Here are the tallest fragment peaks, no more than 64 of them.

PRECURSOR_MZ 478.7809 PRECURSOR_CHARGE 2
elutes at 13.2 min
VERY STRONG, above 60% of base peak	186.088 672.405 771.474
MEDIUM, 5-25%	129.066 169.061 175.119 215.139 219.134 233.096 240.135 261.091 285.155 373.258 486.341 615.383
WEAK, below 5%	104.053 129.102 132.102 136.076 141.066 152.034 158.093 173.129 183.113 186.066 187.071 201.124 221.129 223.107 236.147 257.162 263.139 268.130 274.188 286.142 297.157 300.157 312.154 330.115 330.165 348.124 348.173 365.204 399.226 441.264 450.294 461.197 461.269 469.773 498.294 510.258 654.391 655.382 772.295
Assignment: GQVGEIVVR, 99%
Calculated monoisotopic mass: 955.5451 Da
Mass error: +2.3 ppm
Matched intensity: 76%
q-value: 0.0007
Neutral mass: 955.547 Da
What each peak is:
ion	m/z
a2	158.093
b2-NH3	169.061
y1	175.119
b2	186.088
int(GE)	187.071
a3	257.162
b3-NH3	268.130
y2	274.188
b3	285.155
int(VGE)	286.142
int(GEI)	300.157
y3	373.258
int(VGEI)	399.226
y8-H2O++	441.264
p-H2O++	469.773
y4	486.341
y5	615.383
y6-H2O	654.391
y6-NH3	655.382
y6	672.405
y7	771.474

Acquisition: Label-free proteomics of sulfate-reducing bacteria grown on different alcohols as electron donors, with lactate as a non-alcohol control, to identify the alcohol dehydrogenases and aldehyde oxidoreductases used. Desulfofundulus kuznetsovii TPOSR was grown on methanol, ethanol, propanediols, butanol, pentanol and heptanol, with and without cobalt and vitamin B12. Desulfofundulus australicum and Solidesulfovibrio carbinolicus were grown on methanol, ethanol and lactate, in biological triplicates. The sample: organism: Desulfofundulus kuznetsovii; strain: TPOSR; material: cells; genotype: wild type; treatment: electron donor: butanol; dose: 5 mM; medium: sulfate basal medium with cobalt and vitamin B12; time: mid-exponential phase; setting: 55 °C. Digested with trypsin. These are HCD spectra acquired on Orbitrap Exploris 480.